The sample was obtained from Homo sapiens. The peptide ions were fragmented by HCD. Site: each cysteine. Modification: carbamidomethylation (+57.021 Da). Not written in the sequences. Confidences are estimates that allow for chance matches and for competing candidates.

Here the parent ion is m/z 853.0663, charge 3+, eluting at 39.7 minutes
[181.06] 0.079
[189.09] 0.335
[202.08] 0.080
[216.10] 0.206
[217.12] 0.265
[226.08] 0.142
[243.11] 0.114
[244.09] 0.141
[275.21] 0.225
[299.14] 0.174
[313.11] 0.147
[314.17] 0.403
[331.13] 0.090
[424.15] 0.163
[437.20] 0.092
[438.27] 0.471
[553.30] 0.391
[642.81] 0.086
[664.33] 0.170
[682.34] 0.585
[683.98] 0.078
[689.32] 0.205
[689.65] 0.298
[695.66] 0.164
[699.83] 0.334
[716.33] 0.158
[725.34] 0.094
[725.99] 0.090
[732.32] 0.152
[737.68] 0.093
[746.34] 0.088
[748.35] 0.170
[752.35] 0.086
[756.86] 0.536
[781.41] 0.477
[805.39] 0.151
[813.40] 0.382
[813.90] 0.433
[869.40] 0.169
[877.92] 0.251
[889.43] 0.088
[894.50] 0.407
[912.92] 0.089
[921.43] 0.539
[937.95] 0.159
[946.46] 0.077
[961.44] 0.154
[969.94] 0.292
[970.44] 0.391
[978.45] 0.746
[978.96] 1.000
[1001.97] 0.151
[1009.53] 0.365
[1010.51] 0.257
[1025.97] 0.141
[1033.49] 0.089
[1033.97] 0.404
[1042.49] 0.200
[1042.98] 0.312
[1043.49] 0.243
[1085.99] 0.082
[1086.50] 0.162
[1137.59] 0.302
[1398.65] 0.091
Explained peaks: 275.21 y2; 438.27 y3; 553.30 y4; 682.34 y5; 781.41 y6; 894.50 y7; 1009.53 y8; 1137.59 y9; 642.81 y10²⁺; 1398.65 y11; 699.83 y11²⁺; 756.86 y12²⁺; 813.40 y13²⁺; 877.92 y14²⁺; 921.43 y15²⁺; 978.45 y16²⁺; 1042.49 y17²⁺; 1085.99 y18²⁺; 716.33 b6; 664.33 y5-H2O; 748.35 y12-NH3²⁺; 869.40 y14-NH3²⁺; 889.43 y15-CH4SO²⁺; 912.92 y15-NH3²⁺; 946.46 y16-CH4SO²⁺; 969.94 y16-NH3²⁺; 1033.49 y17-H2O²⁺; 1033.97 y17-NH3²⁺; 189.09 int TS; 202.08 int NS; 216.10 int SQ; 243.11 int QN; 244.09 int QD; 313.11 int NSE-H2O; 331.13 int NSE; 813.90 y13²⁺ 13C; 970.44 y16-NH3²⁺ 13C; 978.96 y16²⁺ 13C
Match: ERTSQNSELNNM(+15.99)QDLVEDYKK
Confidence: 99%
Also possible: nothing close
Mods: oxidation on M12; Error: +0.3 ppm; Cleavages seen: 17 of 20; Organism: Homo sapiens